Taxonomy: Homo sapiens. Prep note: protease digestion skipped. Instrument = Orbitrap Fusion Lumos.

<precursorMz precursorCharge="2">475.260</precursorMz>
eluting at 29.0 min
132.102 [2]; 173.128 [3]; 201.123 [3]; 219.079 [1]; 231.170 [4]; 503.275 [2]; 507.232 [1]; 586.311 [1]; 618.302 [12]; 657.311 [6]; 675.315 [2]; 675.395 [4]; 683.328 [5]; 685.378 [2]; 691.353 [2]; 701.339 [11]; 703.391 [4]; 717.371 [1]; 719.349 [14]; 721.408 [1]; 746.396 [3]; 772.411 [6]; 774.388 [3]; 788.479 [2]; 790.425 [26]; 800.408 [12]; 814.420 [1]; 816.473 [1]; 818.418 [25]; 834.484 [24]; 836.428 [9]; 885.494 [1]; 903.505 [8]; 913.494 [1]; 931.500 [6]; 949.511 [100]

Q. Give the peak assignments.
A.
132.102: y1
231.170: y2
834.484: y7
618.302: b5
719.349: b6
818.418: b7
816.473: y7-H2O
701.339: b6-H2O
800.408: b7-H2O
219.079: a2
691.353: a6
790.425: a7
949.511: parent
503.275: internal-MRSK

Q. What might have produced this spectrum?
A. DMRSKTVL
Estimated probability: 0.99

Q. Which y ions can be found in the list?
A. y1, y2 and y7.